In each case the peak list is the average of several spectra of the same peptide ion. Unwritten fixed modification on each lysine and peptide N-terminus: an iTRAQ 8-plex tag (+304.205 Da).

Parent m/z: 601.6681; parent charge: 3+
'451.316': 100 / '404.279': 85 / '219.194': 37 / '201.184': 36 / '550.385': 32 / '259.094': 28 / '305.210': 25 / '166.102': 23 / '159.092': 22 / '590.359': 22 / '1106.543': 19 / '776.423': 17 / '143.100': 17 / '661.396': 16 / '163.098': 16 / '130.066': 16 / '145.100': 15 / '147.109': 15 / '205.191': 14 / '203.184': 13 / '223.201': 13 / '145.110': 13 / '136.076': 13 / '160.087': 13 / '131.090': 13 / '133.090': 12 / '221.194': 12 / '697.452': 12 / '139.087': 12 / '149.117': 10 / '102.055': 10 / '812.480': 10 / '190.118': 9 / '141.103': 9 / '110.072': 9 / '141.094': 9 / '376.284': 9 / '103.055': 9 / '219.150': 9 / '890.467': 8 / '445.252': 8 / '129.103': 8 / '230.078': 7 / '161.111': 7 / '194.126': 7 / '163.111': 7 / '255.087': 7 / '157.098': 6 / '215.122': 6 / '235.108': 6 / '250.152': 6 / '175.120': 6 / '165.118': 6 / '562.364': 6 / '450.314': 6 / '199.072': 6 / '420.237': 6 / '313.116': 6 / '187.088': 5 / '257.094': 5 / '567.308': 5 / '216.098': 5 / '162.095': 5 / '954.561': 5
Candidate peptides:
- VWADNTDFVK - 99%
Modifications: only the fixed ones | Chemical formula: C69[13C]14H127N19[15N]2O23 | Calculated mass: 1801.9824 Da | Bonds covered: 9 of 9 | From protein: Multidrug export protein EmrA (emrA, P27303) | Position in protein: 75-84 | Species: Escherichia coli | Stretches of unproven order: none
Ion assignments: imm. W at 159.09; cleaved tag at 305.21; a1 at 376.28; b1 at 404.28; y1 at 451.32; y2 at 550.39; a2 at 562.36; b2 at 590.36; b3 at 661.40; y3 at 697.45; b4 at 776.42; y4 at 812.48; b5 at 890.47; b7 at 1106.54

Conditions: Source organism: Escherichia coli. The experiment used HCD for fragmentation.